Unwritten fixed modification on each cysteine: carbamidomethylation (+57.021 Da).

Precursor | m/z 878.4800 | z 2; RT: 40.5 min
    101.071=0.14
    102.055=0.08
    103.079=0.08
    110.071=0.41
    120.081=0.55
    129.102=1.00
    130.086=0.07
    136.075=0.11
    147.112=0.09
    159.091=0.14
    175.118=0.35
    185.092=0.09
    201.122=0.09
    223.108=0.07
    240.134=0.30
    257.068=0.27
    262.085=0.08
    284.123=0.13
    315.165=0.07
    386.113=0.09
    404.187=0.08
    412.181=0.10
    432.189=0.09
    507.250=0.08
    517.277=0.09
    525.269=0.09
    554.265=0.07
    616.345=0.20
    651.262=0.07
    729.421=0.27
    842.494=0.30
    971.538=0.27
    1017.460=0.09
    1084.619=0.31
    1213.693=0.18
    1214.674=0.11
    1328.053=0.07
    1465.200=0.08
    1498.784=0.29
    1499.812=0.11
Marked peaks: 175.118: y1; 404.187: y3; 517.277: y4; 616.345: y5; 729.421: y6; 842.494: y7; 971.538: y8; 1084.619: y9; 1213.693: y10; 1498.784: y13; 315.165: b3; 240.134: b2-H2O; 412.181: b4-H2O; 525.269: b5-H2O; 102.055: a1
Peptide: EKGDLELEIIVLNDR
Estimated probability: 99%
Other possibilities: none close
Precursor error: +2.3 ppm
Matched intensity: 42%
Bonds covered: 11 of 14
Protein's organism: Homo sapiens

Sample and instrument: Sample origin: Homo sapiens. The sample: material: ejaculated spermatozoa. Digestion protease: trypsin. The method of fragmentation was HCD.